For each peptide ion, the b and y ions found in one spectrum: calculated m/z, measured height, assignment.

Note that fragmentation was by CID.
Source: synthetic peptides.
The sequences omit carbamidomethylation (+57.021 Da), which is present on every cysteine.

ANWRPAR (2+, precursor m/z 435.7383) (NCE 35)
(175.119 31) "y1"
(186.087 11) "b2"
(246.156 3) "y2"
(250.159 3) "y4(2+)"
(264.638 1) "b4(2+)"
(313.164 2) "b5(2+)"
(343.198 100) "y5(2+)"
(343.209 100) "y3"
(348.682 2) "b6(2+)"
(372.167 7) "b3"
(400.220 14) "y6(2+)"
(499.310 6) "y4"
(528.268 28) "b4"
(625.320 11) "b5"
(685.389 3) "y5"
(696.358 34) "b6"

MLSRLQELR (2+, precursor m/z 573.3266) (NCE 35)
(175.119 7) "y1"
(244.636 1) "b4(2+)"
(245.132 2) "b2"
(273.156 1) "y4(2+)"
(288.203 70) "y2"
(301.178 1) "b5(2+)"
(332.164 1) "b3"
(365.207 1) "b6(2+)"
(407.748 1) "y6(2+)"
(417.246 3) "y3"
(429.729 1) "b7(2+)"
(451.264 3) "y7(2+)"
(486.271 1) "b8(2+)"
(488.265 5) "b4"
(507.806 2) "y8(2+)"
(545.304 13) "y4"
(601.349 3) "b5"
(658.388 9) "y5"
(729.408 7) "b6"
(814.489 1) "y6"
(858.450 100) "b7"
(901.521 1) "y7"
(971.534 19) "b8"
(1014.605 1) "y8"

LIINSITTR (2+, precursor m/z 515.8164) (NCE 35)
(175.119 1) "y1"
(227.175 40) "b2"
(245.653 1) "y4(2+)"
(276.167 5) "y2"
(289.169 1) "y5(2+)"
(340.259 9) "b3"
(346.190 1) "y6(2+)"
(377.214 19) "y3"
(402.732 17) "y7(2+)"
(454.302 6) "b4"
(459.274 3) "y8(2+)"
(490.298 13) "y4"
(541.334 6) "b5"
(577.330 20) "y5"
(654.419 6) "b6"
(691.373 45) "y6"
(755.466 2) "b7"
(804.457 100) "y7"
(856.514 1) "b8"
(917.541 2) "y8"

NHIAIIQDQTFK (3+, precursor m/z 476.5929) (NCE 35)
(147.113 2) "y1"
(183.100 3) "b3(2+)"
(198.118 1) "y3(2+)"
(252.109 1) "b2"
(262.147 1) "y4(2+)"
(275.161 2) "b5(2+)"
(294.181 5) "y2"
(319.661 4) "y5(2+)"
(331.703 38) "b6(2+)"
(365.193 2) "b3"
(383.690 38) "y6(2+)"
(395.732 29) "b7(2+)"
(436.230 10) "b4"
(440.232 26) "y7(2+)"
(453.246 8) "b8(2+)"
(496.774 2) "y8(2+)"
(517.275 3) "b9(2+)"
(523.287 8) "y4"
(532.293 1) "y9(2+)"
(549.314 100) "b5"
(567.799 10) "b10(2+)"
(588.835 1) "y10(2+)"
(638.314 54) "y5"
(641.333 11) "b11(2+)"
(657.364 2) "y11(2+)"
(662.398 28) "b6"
(766.373 59) "y6"
(790.457 2) "b7"
(879.457 3) "y7"
(905.484 1) "b8"
(992.541 1) "y8"
(1033.542 1) "b9"
(1063.578 1) "y9"

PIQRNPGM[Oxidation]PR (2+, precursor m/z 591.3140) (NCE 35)
(175.119 1) "y1"
(211.144 4) "b2"
(272.172 11) "y2"
(339.203 11) "b3"
(344.166 1) "y6(2+)"
(382.214 2) "b7(2+)"
(419.207 6) "y3"
(422.216 8) "y7(2+)"
(455.732 1) "b8(2+)"
(476.229 6) "y4"
(486.246 3) "y8(2+)"
(495.304 24) "b4"
(504.258 8) "b9(2+)"
(542.788 20) "y9(2+)"
(573.281 100) "y5"
(609.347 29) "b5"
(687.324 16) "y6"
(706.399 2) "b6"
(763.421 6) "b7"
(843.425 4) "y7"
(910.456 28) "b8"
(971.484 4) "y8"
(1007.509 3) "b9"

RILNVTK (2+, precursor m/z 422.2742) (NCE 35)
(147.113 26) "y1"
(231.140 4) "y4(2+)"
(248.160 33) "y2"
(249.163 6) "b4(2+)"
(270.192 5) "b2"
(298.698 2) "b5(2+)"
(344.224 6) "y6(2+)"
(347.229 5) "y3"
(349.221 22) "b6(2+)"
(383.277 10) "b3"
(461.272 5) "y4"
(497.319 29) "b4"
(574.356 4) "y5"
(596.388 100) "b5"
(687.440 7) "y6"
(697.436 88) "b6"